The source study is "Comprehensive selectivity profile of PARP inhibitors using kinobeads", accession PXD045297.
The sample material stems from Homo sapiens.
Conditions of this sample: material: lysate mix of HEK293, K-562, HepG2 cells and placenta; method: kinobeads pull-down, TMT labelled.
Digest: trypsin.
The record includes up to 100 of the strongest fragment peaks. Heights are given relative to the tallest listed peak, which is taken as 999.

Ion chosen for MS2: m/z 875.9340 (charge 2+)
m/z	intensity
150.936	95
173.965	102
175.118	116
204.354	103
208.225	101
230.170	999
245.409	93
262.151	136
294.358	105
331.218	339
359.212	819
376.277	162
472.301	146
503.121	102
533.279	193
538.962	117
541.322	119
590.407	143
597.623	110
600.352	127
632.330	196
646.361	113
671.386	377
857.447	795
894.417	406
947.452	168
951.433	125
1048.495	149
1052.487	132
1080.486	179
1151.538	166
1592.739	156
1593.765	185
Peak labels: 175.118 is y1, 262.151 is y2, 600.352 is y5, 671.386 is y6, 857.447 is y8, 359.212 is b1, 472.301 is b2, 632.330 is b3, 894.417 is b5, 951.433 is b6, 1080.486 is b7, 1151.538 is b8, 331.218 is a1, 1052.487 is a7, 230.170 is tag ion
Leading candidate: [TMT6plex]-EIC[Carbamidomethyl]FDGEAPLQSR [0.99]
Chemical formula: C72[13C]4H120N19[15N]O25S
Matched intensity: 69%
Bonds covered: 9 of 12
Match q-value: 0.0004
Protein: Non-receptor tyrosine-protein kinase TYK2 (TYK2, P29597)
Measured neutral mass: 1749.853 Da
Cleavage: one end was not made by the enzyme